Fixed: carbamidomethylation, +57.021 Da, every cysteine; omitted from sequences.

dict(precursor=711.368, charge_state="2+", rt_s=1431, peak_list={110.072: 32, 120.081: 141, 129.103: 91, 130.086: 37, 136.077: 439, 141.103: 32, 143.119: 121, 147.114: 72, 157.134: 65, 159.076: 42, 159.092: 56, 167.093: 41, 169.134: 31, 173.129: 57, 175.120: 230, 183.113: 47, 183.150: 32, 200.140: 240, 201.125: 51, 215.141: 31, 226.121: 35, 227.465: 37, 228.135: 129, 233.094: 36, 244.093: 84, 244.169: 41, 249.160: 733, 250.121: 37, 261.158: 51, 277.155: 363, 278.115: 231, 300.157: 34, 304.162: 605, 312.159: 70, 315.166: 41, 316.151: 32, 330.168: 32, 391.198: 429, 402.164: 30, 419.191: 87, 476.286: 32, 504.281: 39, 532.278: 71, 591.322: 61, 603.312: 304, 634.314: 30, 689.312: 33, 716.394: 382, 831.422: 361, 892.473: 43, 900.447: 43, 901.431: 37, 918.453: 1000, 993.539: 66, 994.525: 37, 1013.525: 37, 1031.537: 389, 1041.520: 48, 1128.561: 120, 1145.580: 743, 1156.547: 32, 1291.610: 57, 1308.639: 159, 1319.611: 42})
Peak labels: 175.120 (y1), 304.162 (y2), 419.191 (y3), 532.278 (y4), 603.312 (y5), 716.394 (y6), 831.422 (y7), 918.453 (y8), 1031.537 (y9), 1145.580 (y10), 1308.639 (y11), 277.155 (b2), 391.198 (b3), 504.281 (b4), 591.322 (b5), 402.164 (y3-NH3), 900.447 (y8-H2O), 901.431 (y8-NH3), 1013.525 (y9-H2O), 1128.561 (y10-NH3), 1291.610 (y11-NH3), 689.312 (b6-NH3), 249.160 (a2), 476.286 (a4), 173.129 (int. LS-CO), 183.113 (int. LS-H2O), 200.140 (int. NL-CO), 201.125 (int. LS), 228.135 (int. NL), 250.121 (int. YN-CO), 278.115 (int. YN), 300.157 (int. DIA), 315.166 (int. NLS), 316.151 (int. LSD), 136.077 (imm(Y))
Likeliest peptide: IYNLSDIALDER [99%]
Molecular formula: C62H100N16O22 | Calculated mass: 1420.7198 Da | Intensity explained: 84% | Neutral mass: 1420.721 Da | Order not shown by the fragments: none

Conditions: The protease here was trypsin. Fragment spectra were generated by HCD and measured on Q Exactive HF.